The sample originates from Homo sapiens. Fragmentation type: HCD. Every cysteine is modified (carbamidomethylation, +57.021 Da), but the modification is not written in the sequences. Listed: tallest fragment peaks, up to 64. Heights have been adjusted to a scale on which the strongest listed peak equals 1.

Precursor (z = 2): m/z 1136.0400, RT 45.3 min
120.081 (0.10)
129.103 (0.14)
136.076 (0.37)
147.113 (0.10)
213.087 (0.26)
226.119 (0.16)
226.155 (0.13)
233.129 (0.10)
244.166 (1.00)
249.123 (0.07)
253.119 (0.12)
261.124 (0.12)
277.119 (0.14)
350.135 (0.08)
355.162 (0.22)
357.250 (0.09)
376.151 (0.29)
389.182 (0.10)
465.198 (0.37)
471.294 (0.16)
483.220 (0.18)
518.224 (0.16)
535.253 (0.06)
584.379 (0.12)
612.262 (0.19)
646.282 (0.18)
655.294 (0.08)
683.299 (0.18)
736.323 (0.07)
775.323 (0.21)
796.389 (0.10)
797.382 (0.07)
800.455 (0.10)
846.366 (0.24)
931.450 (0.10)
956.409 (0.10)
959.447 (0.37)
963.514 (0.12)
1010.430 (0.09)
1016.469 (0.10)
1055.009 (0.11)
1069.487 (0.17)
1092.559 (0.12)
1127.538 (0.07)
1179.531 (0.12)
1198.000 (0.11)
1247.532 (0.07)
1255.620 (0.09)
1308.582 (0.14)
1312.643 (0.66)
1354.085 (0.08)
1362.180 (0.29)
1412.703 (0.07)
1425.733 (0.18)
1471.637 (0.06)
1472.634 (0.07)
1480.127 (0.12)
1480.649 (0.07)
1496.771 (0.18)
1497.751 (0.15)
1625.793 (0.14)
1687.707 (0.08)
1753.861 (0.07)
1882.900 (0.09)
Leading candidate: YPQEQEAIGYEYSEINIPK
Confidence: fairly high
Not ruled out: PYQEQEAIGYEYSEINIPK (very low)
Modified residues: none | Chemical formula: C103H151N23O35 | Protein match: Sialic acid-binding Ig-like lectin 12 (SIGLEC12, Q96PQ1) | Measured neutral mass: 2270.065 Da
Ion assignments, taking the likeliest candidate:
ion	m/z
y1-H2O	129.103
immonium Y	136.076
y1	147.113
internal-PQ	226.119
y2-H2O	226.155
a2	233.129
y2	244.166
b2	261.124
internal-GYE	350.135
internal-PQE	355.162
y3	357.250
b3	389.182
y4	471.294
internal-PQEQ	483.220
b4	518.224
y5	584.379
internal-PQEQE	612.262
b5	646.282
internal-PQEQEA	683.299
b6	775.323
y7	800.455
b7	846.366
a8	931.450
b8	959.447
y8	963.514
b9	1016.469
y9	1092.559
p-NH3^2	1127.538
b10	1179.531
y10	1255.620
b11	1308.582
y11	1312.643
y12	1425.733
b12	1471.637
b12 13C	1472.634
y13	1496.771
y14	1625.793
b14	1687.707
y15	1753.861
y16	1882.900